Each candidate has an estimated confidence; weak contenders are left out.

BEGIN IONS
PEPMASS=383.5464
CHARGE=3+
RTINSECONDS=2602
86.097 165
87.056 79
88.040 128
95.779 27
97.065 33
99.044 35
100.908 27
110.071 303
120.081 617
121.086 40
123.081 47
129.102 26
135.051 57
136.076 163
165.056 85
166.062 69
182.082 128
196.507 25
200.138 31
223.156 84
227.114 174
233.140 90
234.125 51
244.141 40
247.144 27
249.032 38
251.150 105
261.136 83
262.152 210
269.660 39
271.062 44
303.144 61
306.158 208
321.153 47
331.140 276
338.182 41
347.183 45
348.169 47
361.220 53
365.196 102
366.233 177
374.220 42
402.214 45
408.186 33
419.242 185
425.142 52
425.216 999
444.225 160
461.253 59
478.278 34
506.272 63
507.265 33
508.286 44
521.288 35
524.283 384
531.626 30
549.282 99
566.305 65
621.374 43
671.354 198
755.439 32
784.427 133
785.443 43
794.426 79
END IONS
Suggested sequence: NIHIFVSRY (very high)
Modifications: none
Intensity explained: 59%
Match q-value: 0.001
Species: Homo sapiens
Ion assignments:
* 86.097 = Imm-L/I
* 87.056 = a1
* 110.071 = Imm-H
* 120.081 = Imm-F
* 121.086 = Imm-F isotope
* 136.076 = Imm-Y
* 182.082 = y1
* 200.138 = a2
* 223.156 = IH-28 internal
* 244.141 = SR internal
* 247.144 = FV internal
* 251.150 = IH internal
* 262.152 = y6^3
* 321.153 = y2-17
* 338.182 = y2
* 347.183 = b3-18
* 348.169 = b3-17
* 365.196 = b3
* 408.186 = y3-17
* 425.216 = y3
* 461.253 = y7^2
* 478.278 = b4
* 506.272 = y4-18
* 524.283 = y4
* 671.354 = y5
* 794.426 = b7-17

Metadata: The sample is from Homo sapiens. Sample conditions: strain: 721.221 B-lymphoblastoid cell line (monoallelic HLA); material: cells; genotype: HLA-B*15:02; treatment: no drug; extract: HLA class I-bound peptides (W6/32 immunoprecipitation, acid elution). Digestion protocol: none (no protease). The mass spectrometer used was Orbitrap Fusion, with HCD as the fragmentation method.